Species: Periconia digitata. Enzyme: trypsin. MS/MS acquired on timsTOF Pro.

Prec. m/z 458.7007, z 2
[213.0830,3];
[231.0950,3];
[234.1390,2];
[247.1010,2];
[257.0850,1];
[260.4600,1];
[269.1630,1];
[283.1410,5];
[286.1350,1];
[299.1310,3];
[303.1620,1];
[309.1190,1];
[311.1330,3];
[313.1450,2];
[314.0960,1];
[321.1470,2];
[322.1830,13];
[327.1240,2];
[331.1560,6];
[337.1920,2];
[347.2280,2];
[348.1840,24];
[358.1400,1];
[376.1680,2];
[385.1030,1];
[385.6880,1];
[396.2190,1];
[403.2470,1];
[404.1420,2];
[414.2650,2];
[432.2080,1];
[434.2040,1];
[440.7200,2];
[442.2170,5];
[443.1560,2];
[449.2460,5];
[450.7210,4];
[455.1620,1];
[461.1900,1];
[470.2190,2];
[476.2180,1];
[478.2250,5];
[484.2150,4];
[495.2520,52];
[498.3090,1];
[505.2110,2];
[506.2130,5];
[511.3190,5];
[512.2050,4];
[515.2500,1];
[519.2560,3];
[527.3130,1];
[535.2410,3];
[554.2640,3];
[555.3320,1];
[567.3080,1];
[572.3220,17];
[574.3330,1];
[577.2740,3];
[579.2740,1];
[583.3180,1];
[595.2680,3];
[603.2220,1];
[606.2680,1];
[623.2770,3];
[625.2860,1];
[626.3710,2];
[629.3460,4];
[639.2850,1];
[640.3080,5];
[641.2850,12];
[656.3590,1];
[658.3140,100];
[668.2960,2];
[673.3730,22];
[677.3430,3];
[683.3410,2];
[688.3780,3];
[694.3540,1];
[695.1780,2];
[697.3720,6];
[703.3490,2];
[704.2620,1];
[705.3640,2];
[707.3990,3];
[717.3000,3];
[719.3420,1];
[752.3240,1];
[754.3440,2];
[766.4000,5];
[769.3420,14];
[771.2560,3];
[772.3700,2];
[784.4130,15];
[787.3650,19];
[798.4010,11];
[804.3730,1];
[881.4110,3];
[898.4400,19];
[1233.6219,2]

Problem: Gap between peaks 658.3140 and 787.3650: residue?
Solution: Gap 129.0510: glutamate (E), residue mass 129.0426.

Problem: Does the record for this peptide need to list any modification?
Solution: No, nothing to report.

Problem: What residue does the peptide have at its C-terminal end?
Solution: Lysine [K].

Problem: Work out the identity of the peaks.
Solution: y3 = 348.1840, y4 = 495.2520, y5 = 658.3140, y6 = 787.3650, y3-NH3 = 331.1560, y4-NH3 = 478.2250, y5-H2O = 640.3080, y5-NH3 = 641.2850, y5-NH3++ = 321.1470, y6-H2O = 769.3420, b3-H2O = 404.1420, a2 = 231.0950

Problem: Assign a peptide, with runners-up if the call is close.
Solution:
#1 EEYFNSK: probable